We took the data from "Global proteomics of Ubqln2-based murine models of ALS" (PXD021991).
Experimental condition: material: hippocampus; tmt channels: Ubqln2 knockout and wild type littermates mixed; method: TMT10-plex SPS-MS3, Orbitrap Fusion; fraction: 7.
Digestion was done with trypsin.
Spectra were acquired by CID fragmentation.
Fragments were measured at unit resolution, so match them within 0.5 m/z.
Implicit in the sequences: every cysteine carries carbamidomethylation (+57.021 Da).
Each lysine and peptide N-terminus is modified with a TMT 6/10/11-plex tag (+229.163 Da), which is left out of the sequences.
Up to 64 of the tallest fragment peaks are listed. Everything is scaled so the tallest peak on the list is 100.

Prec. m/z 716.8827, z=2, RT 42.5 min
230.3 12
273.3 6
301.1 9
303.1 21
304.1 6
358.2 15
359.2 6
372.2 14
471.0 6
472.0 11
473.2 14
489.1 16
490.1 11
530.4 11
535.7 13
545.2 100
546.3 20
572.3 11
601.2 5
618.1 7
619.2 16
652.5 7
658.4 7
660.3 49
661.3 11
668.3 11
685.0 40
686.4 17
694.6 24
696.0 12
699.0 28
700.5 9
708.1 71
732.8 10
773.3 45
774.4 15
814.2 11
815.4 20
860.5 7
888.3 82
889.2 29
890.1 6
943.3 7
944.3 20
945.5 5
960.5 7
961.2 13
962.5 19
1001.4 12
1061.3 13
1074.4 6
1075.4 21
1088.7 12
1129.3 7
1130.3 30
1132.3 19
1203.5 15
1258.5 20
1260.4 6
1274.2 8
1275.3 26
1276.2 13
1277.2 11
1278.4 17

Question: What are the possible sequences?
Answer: AATGGADDLSAVR
Chance of being right: 0.99

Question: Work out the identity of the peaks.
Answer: 545.2 y5, 660.3 y6, 960.5 y10, 1061.3 y11, 1132.3 y12, 301.1 b1, 372.2 b2, 473.2 b3, 658.4 b6, 773.3 b7, 888.3 b8, 1001.4 b9, 1258.5 b12, 943.3 y10-NH3, 860.5 a8, 708.1 precursor-H2O^2+, 546.3 y5 isotope, 661.3 y6 isotope, 774.4 b7 isotope, 889.2 b8 isotope